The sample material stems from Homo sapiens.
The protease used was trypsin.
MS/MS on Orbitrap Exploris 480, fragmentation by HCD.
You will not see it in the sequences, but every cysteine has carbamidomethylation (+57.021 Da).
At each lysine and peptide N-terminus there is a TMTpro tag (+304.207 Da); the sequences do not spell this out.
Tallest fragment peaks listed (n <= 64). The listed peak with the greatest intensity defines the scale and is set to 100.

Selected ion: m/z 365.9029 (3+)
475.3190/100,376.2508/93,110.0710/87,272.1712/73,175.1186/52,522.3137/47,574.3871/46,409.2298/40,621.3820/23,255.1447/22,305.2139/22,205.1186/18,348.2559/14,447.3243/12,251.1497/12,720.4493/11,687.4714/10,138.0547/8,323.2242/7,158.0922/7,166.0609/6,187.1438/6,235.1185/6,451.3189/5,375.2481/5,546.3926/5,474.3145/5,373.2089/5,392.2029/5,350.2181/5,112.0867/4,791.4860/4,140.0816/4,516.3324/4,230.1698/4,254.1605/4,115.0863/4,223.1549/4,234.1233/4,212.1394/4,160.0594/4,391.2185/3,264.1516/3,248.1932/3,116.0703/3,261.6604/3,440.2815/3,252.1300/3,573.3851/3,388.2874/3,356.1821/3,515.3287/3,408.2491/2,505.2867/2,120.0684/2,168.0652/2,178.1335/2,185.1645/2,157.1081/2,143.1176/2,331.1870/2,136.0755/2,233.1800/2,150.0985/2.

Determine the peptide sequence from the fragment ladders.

Precursor m/z 365.9029, charge 3+, neutral mass 1094.687 Da.

Stepping through the y ions from the C-terminus, beginning from water plus a proton (19.018):
y1 175.1186: +156.1008 = R
y2 272.1712: +97.0526 = P
y3 409.2298: +137.0586 = H
y4 522.3137: +113.0839 = L/I
y5 621.3820: +99.0683 = V
y6 720.4493: +99.0673 = V
What is left from the last y ion to MH+: 375.24 = A with the terminal +304.21

b series, N-terminal end first, starting from the mass of a proton (1.007):
b1 376.2508: +375.2435 = A with the terminal +304.21
b2 475.3190: +99.0682 = V
b3 574.3871: +99.0681 = V
b4 687.4714: +113.0843 = L/I
Gap from the last b ion to MH+ - H2O: 390.21 = an open gap

The sequence assigned to this spectrum is AVVLHPR, and its computed mass is 1094.689 Da. The steps do not tell L from I, so the letters chosen there are not shown by the ladders.

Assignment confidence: 99%
Peak identities:
mz,ion
175.1186,y1
272.1712,y2
409.2298,y3
205.1186,y3^2+
522.3137,y4
261.6604,y4^2+
621.3820,y5
720.4493,y6
376.2508,b1
475.3190,b2
574.3871,b3
687.4714,b4
157.1081,y1-H2O
158.0922,y1-NH3
254.1605,y2-H2O
255.1447,y2-NH3
391.2185,y3-H2O
392.2029,y3-NH3
505.2867,y4-NH3
348.2559,a1
447.3243,a2
546.3926,a3
223.1549,int LH-CO
235.1185,int HP
251.1497,int LH
350.2181,int VLH
110.0710,imm H
112.0867,imm R-NH3
305.2139,cleaved tag